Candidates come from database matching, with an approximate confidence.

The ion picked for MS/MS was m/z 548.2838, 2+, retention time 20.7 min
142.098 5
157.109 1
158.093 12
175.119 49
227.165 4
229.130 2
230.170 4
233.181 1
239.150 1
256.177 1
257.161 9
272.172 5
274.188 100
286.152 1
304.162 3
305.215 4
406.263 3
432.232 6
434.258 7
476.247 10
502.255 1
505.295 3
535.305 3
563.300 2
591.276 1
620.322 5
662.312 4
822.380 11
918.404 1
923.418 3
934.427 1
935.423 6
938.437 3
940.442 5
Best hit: [+304.2071]-EADSDVR
Confidence: 0.98
Other contenders: none found
Mods: a TMTpro tag on the N-terminus
Theoretical neutral mass: 1094.5529 Da
Precursor error: +0.2 ppm
Explained intensity: 79%
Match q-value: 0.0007
Residues the ladder does not order: S4-D5
Ion assignments: 157.109 [y1-H2O]; 158.093 [y1-NH3]; 175.119 [y1]; 256.177 [y2-H2O]; 257.161 [y2-NH3]; 274.188 [y2]; 305.215 [whole tag]; 406.263 [a1]; 434.258 [b1]; 476.247 [y4]; 505.295 [b2]; 591.276 [y5]; 620.322 [b3]; 662.312 [y6]; 822.380 [b5]

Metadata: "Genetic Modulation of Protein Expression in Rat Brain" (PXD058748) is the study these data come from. Species: Rattus norvegicus. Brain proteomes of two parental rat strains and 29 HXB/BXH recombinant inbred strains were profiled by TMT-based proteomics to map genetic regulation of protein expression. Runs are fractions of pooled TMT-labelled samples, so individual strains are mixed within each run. The sample: material: whole brain. The proteins underwent trypsin digestion. The mass spectrometer used was Orbitrap Fusion, with HCD as the fragmentation method.